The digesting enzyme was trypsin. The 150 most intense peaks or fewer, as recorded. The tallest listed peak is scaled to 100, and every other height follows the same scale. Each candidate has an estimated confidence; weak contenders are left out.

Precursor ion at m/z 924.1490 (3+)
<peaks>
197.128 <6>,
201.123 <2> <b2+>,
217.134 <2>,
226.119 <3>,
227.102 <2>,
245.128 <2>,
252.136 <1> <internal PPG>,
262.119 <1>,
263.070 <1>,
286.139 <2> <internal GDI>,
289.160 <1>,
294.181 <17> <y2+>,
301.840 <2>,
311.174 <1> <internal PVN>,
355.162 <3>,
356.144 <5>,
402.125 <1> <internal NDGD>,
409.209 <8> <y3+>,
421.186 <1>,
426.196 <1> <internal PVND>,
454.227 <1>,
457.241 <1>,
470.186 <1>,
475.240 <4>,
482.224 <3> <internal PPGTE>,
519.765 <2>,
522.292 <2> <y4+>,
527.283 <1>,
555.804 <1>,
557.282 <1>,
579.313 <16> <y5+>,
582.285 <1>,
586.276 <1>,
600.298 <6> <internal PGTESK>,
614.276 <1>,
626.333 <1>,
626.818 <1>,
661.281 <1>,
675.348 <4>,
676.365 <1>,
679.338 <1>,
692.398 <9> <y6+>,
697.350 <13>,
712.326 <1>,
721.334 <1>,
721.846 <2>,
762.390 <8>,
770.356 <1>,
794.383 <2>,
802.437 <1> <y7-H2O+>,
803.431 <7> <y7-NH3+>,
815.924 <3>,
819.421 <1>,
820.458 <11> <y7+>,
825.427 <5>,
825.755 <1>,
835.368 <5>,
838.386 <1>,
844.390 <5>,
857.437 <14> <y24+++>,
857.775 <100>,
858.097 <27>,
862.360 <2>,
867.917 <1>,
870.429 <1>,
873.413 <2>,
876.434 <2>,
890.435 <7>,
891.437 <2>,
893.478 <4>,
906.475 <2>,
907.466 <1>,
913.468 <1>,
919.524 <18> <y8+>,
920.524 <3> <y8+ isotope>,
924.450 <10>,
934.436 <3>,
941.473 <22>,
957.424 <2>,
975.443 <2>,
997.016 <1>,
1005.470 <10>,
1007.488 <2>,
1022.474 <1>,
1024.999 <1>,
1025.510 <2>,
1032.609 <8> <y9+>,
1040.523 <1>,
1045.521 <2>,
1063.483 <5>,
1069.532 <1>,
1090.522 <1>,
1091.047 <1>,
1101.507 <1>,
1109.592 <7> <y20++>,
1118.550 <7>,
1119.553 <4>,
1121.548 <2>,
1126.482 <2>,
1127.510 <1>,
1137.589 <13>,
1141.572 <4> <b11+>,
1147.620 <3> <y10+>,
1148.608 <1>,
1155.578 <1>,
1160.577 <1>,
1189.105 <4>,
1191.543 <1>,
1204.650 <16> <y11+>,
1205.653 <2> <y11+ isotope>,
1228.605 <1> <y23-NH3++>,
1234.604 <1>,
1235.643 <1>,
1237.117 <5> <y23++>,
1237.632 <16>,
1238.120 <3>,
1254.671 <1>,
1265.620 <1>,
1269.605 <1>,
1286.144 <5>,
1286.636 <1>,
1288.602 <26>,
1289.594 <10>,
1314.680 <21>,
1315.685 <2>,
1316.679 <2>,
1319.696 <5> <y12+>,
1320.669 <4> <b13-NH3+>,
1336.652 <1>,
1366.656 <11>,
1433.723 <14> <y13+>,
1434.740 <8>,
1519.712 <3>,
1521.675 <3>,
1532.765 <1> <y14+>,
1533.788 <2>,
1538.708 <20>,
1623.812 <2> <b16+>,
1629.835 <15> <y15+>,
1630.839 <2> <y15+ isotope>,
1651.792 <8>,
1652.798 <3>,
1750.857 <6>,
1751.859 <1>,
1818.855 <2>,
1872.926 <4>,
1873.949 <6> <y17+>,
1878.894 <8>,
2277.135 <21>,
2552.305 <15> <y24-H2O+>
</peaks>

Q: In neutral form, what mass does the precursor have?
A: The calculation (m/z − 1.00728) × 3 returns 2769.425 Da.

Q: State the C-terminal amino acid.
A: Lysine, K.

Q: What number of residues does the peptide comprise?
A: Residues: 26.

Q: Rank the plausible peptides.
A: LSPPGTESKPFPVNDGDIVQLGIDFK
ID confidence: firm
Likely also present: VLDM(ox)QDGSIVAM(ox)TETGDVKQNLPVIDQSSLWNR/4 at m/z 923.70, with y2+ 289.160, y3+ 475.240, y6+ 762.390, b8+ 862.360, b9+ 975.443, y8+ 1005.470, y9+ 1118.550, y11+ 1314.680